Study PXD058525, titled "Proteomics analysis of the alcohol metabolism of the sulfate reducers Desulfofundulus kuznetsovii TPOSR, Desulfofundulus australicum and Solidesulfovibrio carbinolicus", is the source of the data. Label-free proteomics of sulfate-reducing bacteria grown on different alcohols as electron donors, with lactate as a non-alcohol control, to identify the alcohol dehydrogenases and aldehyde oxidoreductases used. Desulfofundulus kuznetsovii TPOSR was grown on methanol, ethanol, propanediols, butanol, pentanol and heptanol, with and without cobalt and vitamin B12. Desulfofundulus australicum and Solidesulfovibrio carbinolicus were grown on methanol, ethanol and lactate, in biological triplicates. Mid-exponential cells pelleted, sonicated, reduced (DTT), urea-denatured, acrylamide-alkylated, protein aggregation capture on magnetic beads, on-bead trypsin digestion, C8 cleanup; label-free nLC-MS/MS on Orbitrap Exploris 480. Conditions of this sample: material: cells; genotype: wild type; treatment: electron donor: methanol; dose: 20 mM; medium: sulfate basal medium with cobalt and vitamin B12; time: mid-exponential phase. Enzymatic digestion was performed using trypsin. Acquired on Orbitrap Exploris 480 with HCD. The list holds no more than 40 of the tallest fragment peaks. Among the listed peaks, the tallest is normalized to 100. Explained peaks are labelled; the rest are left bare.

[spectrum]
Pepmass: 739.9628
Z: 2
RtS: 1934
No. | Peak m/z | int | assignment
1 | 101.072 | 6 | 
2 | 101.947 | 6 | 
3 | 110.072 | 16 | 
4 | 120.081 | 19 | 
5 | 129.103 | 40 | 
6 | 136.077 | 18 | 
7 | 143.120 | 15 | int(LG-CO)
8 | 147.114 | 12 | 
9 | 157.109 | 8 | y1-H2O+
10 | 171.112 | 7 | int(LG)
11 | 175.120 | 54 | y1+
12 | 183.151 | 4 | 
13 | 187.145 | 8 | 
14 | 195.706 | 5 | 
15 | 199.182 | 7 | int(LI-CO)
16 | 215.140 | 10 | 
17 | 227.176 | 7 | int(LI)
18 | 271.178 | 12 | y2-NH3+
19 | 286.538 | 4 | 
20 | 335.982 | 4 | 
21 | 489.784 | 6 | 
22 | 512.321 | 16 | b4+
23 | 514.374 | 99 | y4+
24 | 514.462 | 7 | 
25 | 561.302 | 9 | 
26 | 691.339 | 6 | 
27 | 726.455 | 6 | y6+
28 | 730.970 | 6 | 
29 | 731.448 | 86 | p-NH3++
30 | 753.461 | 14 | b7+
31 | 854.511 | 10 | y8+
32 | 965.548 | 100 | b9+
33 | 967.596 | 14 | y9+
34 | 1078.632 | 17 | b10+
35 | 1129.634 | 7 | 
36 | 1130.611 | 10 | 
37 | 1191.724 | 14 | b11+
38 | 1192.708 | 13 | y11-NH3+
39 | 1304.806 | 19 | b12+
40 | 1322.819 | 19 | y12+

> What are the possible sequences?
{"RLIELGAPDIIIR": 0.99}

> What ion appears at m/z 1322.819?
Identity of m/z 1322.819: y12+ - the last 12 residues (LIELGAPDIIIR), charge 1+.

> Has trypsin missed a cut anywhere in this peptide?
1, after R1.

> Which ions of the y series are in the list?
y1, y4, y6, y8, y9 and y12.